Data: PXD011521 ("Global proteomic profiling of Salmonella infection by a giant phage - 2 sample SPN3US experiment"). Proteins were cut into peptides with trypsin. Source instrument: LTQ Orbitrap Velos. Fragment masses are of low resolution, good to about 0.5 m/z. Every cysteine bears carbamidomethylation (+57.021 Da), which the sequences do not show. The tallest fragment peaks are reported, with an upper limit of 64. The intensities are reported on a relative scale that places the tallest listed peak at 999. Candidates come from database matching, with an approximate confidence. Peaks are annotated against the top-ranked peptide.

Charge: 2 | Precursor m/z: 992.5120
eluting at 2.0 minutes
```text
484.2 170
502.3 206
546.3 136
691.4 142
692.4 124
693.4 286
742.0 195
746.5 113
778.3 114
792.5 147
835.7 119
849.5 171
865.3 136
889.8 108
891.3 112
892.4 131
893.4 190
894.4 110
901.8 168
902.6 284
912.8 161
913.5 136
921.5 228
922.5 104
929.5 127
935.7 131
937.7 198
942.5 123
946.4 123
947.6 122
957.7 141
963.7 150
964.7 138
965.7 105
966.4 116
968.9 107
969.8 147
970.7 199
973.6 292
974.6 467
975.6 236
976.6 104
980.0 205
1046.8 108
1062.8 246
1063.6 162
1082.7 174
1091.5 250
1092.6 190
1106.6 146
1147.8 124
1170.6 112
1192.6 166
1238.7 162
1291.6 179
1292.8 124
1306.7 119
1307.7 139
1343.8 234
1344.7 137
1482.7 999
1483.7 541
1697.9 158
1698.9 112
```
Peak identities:
- b4-H2O, 484.2
- b4, 502.3
- y6, 546.3
- y7, 693.4
- y14++, 742.0
- b6, 746.5
- y8, 792.5
- y16++, 849.5
- b7, 893.4
- b7 M+1, 894.4
- y9, 921.5
- y9 M+1, 922.5
- b8-H2O, 974.6
- b8-H2O M+1, 975.6
- y11, 1091.5
- y11 M+1, 1092.6
- b10, 1192.6
- y12, 1238.7
- b11, 1291.6
- b11 M+1, 1292.8
- y14, 1482.7
- y14 M+1, 1483.7
- y16, 1697.9
- y16 M+1, 1698.9
Possible peptides: {"[+26.0157]-FLSQPFFVAEVFTGSPGK": "40%"}
Precursor neutral mass: 1983.009 Da